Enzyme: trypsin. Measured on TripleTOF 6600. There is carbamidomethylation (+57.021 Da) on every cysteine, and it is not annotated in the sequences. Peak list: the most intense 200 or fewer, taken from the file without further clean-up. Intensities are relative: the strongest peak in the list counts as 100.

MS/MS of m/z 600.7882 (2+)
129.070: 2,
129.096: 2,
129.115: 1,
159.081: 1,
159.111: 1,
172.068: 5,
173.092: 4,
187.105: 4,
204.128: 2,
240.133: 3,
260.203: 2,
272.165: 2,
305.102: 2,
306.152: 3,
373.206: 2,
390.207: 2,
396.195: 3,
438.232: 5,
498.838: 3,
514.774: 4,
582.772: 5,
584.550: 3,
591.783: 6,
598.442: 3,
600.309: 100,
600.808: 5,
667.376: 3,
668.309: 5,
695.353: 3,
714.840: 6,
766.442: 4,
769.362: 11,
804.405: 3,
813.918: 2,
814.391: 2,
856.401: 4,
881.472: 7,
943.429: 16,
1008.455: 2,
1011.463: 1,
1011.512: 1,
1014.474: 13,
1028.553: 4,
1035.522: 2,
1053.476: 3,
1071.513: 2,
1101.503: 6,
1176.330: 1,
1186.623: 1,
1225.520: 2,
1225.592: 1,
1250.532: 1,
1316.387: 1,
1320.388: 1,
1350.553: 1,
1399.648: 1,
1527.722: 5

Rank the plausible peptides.
VSASSTGGTFMR, secure, 99%

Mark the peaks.
y6 (668.31), y7 (769.36), y8 (856.40), y9 (943.43), y10 (1014.47), y11 (1101.50), b2 (187.11), b3-H2O (240.13), b11-H2O (1008.46), a2 (159.11), precursor-H2O^2 (591.78)

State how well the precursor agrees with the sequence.
The calculated value is m/z 600.7875, and the resulting error is +1.1 ppm.

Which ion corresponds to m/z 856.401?
The ion at m/z 856.401 is y8, corresponding to the last 8 residues (STGGTFMR), charge 1+.

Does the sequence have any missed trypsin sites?
None present.